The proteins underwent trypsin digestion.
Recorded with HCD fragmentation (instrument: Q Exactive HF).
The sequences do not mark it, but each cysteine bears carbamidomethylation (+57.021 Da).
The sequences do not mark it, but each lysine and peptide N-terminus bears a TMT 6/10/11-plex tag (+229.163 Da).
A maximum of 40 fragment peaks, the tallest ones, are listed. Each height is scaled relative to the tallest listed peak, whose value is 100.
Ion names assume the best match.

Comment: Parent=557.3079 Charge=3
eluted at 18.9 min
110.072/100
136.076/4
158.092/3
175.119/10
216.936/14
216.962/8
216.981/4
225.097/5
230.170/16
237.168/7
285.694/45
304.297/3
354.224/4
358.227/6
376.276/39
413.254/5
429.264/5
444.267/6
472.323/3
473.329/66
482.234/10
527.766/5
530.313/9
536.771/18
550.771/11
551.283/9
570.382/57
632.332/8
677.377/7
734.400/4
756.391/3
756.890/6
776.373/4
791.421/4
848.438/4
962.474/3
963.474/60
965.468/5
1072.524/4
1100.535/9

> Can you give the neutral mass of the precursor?
By the relation M = (m/z − 1.00728) × 3, M is 1668.902 Da.

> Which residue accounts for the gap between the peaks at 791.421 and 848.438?
The gap comes to 57.017. The residue that fits is glycine (G), residue mass 57.021.

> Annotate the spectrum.
ion	m/z
Imm-H	110.072
y2	473.329
b8	963.474
y3	570.382
y3 2+	285.694
y1	376.276
cleaved tag	230.170
b9 2+	550.771
b9	1100.535
b3	530.313
y2 2+	237.168
b4	677.377
b1	358.227
b2	429.264
b7	848.438
y4 2+	354.224
b6	791.421
b5	734.400

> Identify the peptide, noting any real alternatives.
{"QATFGGGDHPPK": "99%"}

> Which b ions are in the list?
b1, b2, b3, b4, b5, b6, b7, b8 and b9.

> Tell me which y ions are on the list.
y1, y2, y3 and y4.